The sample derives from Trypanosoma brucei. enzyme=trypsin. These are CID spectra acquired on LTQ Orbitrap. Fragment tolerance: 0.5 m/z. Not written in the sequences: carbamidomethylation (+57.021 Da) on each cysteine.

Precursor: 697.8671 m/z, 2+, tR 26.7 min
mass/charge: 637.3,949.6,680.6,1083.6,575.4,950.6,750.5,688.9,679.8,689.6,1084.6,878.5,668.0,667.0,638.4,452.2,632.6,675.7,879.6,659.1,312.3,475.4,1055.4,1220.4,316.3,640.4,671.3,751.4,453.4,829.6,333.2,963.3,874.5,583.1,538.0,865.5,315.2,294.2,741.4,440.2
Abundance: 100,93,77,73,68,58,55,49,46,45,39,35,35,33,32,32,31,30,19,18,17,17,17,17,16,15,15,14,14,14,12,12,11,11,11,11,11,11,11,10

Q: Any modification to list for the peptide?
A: None to report.

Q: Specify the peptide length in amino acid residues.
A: Its length is 12 residues.

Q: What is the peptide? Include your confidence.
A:
1. MNSLAQLGKYNR, probability 99%

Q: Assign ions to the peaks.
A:
315.2 b3-H2O
333.2 b3
452.2 y3
475.4 y8 2+
575.4 y10 2+
632.6 y11 2+
637.3 y5
638.4 y5 M+1
688.9 precursor-H2O 2+
741.4 b7-NH3
750.5 y6
751.4 y6 M+1
878.5 y7
879.6 y7 M+1
949.6 y8
950.6 y8 M+1